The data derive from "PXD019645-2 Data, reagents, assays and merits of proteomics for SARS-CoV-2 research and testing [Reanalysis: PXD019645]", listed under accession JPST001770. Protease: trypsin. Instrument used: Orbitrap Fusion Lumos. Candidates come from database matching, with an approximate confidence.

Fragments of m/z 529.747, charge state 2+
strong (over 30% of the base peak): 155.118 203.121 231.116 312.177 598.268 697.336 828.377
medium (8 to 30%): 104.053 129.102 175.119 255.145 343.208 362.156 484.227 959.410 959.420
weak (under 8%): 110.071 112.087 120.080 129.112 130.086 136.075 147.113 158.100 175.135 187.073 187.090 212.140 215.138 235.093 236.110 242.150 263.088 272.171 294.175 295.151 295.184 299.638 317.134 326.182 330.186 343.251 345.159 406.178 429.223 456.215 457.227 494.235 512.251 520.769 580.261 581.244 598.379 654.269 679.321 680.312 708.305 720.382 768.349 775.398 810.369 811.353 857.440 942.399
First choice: VMMVNGDHR 99%
PTMs: none; Molecular formula: C42H71N15O13S2; Monoisotopic mass: 1057.4797 Da; Precursor neutral mass: 1057.479 Da; Order taken from the database: G6-D7
Marked peaks: imm M 104.05 | imm H 110.07 | imm R-NH3 112.09 | imm R 129.11 | y1 175.12 | a2 203.12 | b2 231.12 | internal MM-CO 235.09 | internal MM 263.09 | y2-NH3 295.15 | y5^2+ 299.64 | y2 312.18 | internal MVN 345.16 | b3 362.16 | y7-NH3^2+ 406.18 | y4 484.23 | y5-H2O 580.26 | y5-NH3 581.24 | y5 598.27 | y6-H2O 679.32 | y6-NH3 680.31 | y6 697.34 | y7-H2O 810.37 | y7-NH3 811.35 | y7 828.38 | y8-NH3 942.40 | y8 959.42